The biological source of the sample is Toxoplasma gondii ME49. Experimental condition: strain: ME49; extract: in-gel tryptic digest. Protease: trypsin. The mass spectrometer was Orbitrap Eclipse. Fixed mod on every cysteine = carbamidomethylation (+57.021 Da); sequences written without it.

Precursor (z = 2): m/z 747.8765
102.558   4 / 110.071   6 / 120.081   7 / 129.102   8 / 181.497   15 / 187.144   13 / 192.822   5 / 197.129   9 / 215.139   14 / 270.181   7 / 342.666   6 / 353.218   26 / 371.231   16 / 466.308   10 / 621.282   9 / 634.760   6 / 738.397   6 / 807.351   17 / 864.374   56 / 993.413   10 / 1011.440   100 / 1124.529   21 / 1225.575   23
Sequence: GVITLFGGENSSGEK 0.90
Modified residues: none
Molecular formula: C64H103N17O24
Precursor error: +1.5 ppm
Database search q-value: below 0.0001
Protein: Kelch repeat-containing protein (TGME49_321420, S8FEK9)
Residues: 145-159
Protein's organism: Toxoplasma gondii
Precursor neutral mass: 1493.738 Da
Residues whose order the peaks leave open: G1-I3, G8-E9, N10-K15
What each peak is: {"120.081": "immonium F", "129.102": "a(2)", "187.144": "internal IT-CO", "197.129": "internal IT-H2O", "215.139": "internal IT", "270.181": "b(3)", "353.218": "b(4)-H2O", "371.231": "b(4)", "466.308": "b(5)-H2O", "621.282": "y(6)", "807.351": "y(8)", "864.374": "y(9)", "1011.440": "y(10)", "1124.529": "y(11)", "1225.575": "y(12)"}